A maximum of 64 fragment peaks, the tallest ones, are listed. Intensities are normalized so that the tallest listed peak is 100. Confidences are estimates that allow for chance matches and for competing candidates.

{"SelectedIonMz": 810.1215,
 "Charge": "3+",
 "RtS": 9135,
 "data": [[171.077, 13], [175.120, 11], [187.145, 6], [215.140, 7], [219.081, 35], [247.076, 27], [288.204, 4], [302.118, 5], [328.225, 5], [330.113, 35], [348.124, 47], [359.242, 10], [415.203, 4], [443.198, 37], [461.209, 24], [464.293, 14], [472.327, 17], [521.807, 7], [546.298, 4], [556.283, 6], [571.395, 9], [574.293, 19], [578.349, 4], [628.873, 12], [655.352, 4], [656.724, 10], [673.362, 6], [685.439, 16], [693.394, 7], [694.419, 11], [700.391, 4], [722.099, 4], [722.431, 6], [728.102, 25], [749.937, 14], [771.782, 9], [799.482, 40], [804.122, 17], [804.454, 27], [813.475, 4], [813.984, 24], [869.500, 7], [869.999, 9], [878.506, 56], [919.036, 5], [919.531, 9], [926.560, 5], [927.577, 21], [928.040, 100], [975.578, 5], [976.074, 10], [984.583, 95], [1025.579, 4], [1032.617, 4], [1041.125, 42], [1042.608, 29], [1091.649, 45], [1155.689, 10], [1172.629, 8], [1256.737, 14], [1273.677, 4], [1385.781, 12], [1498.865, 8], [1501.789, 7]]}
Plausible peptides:
* N(deam)MTLLVEKLETLDKNNVLAIR, 99%
Chemical formula: C106H186N28O34S | Mass error: +0.8 ppm | Taxon: Homo sapiens | Order not fixed by the main ion series: none
Assignments:
175.120	y1
288.204	y2
359.242	y3
472.327	y4
571.395	y5
685.439	y6
799.482	y7
927.577	y8
464.293	y8^2
1042.608	y9
521.807	y9^2
1155.689	y10
578.349	y10^2
1256.737	y11
628.873	y11^2
1385.781	y12
693.394	y12^2
1498.865	y13
749.937	y13^2
813.984	y14^2
878.506	y15^2
928.040	y16^2
984.583	y17^2
1041.125	y18^2
694.419	y18^3
1091.649	y19^2
728.102	y19^3
771.782	y20^3
247.076	b2
348.124	b3
461.209	b4
574.293	b5
673.362	b6
1172.629	b10
1273.677	b11
1501.789	b13
869.500	y15-18^2
869.999	y15-17^2
919.036	y16-18^2
919.531	y16-17^2
975.578	y17-18^2
976.074	y17-17^2
1032.617	y18-17^2
330.113	b3-18
443.198	b4-18
556.283	b5-18
655.352	b6-18
1025.579	b9-18
219.081	a2
546.298	a5
804.122	precursor-18^3
804.454	precursor-17^3
187.145	TL-28 internal
215.140	TL internal
328.225	TLL internal

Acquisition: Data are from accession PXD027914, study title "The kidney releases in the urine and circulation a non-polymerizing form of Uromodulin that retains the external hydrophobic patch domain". In terms of species, the sample is from Homo sapiens. Recorded for this sample: method: Orbitrap Fusion Lumos, trypsin digest, EThcD. Digestion protease: trypsin. The spectra were recorded with HCD fragmentation.